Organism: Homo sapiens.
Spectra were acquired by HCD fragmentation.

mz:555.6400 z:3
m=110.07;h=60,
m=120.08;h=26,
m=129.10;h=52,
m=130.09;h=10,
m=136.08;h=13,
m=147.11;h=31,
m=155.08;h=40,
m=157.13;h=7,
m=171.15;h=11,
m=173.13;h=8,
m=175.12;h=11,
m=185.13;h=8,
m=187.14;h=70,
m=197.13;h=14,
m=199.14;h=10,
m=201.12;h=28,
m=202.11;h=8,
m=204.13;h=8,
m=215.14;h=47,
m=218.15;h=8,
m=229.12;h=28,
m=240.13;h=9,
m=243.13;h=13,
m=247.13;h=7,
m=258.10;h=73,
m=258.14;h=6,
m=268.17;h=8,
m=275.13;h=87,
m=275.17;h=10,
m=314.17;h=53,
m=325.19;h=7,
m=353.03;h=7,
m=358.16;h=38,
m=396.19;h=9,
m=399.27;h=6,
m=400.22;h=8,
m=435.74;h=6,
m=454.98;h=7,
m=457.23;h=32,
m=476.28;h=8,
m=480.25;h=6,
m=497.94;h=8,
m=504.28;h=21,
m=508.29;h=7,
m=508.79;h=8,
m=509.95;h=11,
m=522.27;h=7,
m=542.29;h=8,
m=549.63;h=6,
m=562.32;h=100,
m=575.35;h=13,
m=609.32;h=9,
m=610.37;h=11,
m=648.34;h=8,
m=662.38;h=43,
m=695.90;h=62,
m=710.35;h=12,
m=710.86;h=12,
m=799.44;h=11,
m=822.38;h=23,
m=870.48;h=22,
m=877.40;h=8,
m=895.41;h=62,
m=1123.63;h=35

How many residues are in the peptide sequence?
16 residues in total.

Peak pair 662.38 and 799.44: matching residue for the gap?
Observed 137.06, residue mass 137.06, matched to histidine (H).

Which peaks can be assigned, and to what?
y11++: 562.32
b2: 275.13
y14++: 695.90
Imm-H: 110.07
y6: 662.38
y11: 1123.63
y8: 870.48
y5: 575.35
y1: 175.12
y15+++: 509.95
y7: 799.44
y4: 476.28
y7++: 400.22
b5: 542.29
int PGI: 268.17
int GIPG: 325.19
a2: 247.13
y8++: 435.74
p-H2O+++: 549.63

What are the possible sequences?
HHPGIPGVAHSVISTR
Probability: 99%